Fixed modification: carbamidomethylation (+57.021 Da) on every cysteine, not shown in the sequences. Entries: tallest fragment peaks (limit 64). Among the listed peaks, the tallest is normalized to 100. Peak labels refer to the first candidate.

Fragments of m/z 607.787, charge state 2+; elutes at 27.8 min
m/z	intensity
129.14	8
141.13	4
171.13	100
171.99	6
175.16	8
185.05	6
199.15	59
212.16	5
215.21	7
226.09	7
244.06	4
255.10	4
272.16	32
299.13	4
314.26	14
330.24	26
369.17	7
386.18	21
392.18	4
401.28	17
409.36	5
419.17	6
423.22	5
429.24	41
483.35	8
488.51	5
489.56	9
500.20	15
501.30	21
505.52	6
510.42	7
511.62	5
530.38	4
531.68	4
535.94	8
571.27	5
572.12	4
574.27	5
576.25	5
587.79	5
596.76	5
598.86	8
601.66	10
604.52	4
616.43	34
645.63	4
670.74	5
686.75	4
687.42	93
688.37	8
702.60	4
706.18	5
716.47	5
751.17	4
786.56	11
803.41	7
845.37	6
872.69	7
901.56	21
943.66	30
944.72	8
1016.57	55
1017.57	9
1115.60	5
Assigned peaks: [(175.16, "y(1)"), (272.16, "y(2)"), (386.18, "y(4)"), (501.30, "y(5)"), (616.43, "y(6)"), (687.42, "y(7)"), (786.56, "y(8)"), (901.56, "y(9)"), (1016.57, "y(10)"), (1115.60, "y(11)"), (199.15, "b(2)"), (314.26, "b(3)"), (429.24, "b(4)"), (943.66, "b(10)"), (369.17, "y(4)-NH3"), (483.35, "y(5)-H2O"), (510.42, "b(5)-H2O"), (171.13, "a(2)"), (401.28, "a(4)"), (598.86, "prec-H2O++"), (688.37, "y(7) M+1"), (944.72, "b(10) M+1"), (1017.57, "y(10) M+1")]
Likeliest peptide: VVDDVADDGGPR
Reliability: confident
Mods: none
Formula: C49H79N15O21
Theoretical neutral mass: 1213.5575 Da
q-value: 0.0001

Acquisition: Organism(s): Methylorubrum extorquens PA1. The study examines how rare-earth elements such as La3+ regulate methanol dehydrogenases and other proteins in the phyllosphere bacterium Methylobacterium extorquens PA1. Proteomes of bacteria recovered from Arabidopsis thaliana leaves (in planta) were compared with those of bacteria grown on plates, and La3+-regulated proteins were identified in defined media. Enzyme: trypsin. Tandem mass spectra were obtained on Orbitrap Fusion by means of HCD fragmentation. Low-resolution MS/MS; allow 0.5 m/z on fragment masses.